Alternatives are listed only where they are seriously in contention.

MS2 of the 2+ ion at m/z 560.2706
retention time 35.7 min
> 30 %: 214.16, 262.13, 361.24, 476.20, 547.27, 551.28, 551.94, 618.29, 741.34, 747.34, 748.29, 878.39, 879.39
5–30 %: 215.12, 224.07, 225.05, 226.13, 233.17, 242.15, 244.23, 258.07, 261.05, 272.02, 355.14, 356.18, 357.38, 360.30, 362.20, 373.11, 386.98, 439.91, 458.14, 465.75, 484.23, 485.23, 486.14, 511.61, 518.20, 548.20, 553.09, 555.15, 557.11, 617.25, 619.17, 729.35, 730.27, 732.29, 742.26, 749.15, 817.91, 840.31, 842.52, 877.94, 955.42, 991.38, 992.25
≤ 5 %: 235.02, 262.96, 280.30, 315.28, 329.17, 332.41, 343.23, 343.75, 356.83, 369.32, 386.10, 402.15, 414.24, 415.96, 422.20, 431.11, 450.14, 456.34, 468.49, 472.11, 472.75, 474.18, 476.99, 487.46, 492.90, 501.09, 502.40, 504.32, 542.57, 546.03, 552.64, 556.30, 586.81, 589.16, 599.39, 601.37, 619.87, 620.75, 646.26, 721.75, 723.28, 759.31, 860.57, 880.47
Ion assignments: a2 at 214.16 | b2-H2O at 224.07 | b2 at 242.15 | y2 at 262.13 | y3-H2O at 343.23 | b3-H2O at 355.14 | b3-NH3 at 356.18 | y3 at 361.24 | y3 13C at 362.20 | b3 at 373.11 | y8++ at 439.91 | a4 at 474.18 | y4 at 476.20 | b4-H2O at 484.23 | y5 at 547.27 | y5 13C at 548.20 | parent-H2O++ at 551.28 | y6 at 618.29 | y6 13C at 619.17 | y7-H2O at 729.35 | y7-H2O 13C at 730.27 | b7-H2O at 741.34 | y7 at 747.34 | y7 13C at 748.29 | b7 at 759.31 | b8-H2O at 840.31 | y8 at 878.39 | y8 13C at 879.39 | b9-H2O at 955.42 | y9 at 991.38
Call: QLMEAADVDK
ID confidence: 99%
Modified residues: none
Calculated mass: 1118.5278 Da
Precursor neutral mass: 1118.527 Da
Stretches of unproven order: D9-K10

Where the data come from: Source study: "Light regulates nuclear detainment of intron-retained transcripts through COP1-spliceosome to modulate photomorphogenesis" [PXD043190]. In terms of species, the sample is from Arabidopsis thaliana. Conditions of this sample: genotype: DCS6 overexpression (YFP tag); treatment: immunoprecipitation bait DCS6 (YFP tag). The digestion used trypsin. For these measurements the instrument was Orbitrap Fusion and fragmentation was done by HCD. Low-resolution MS/MS; allow 0.5 m/z on fragment masses.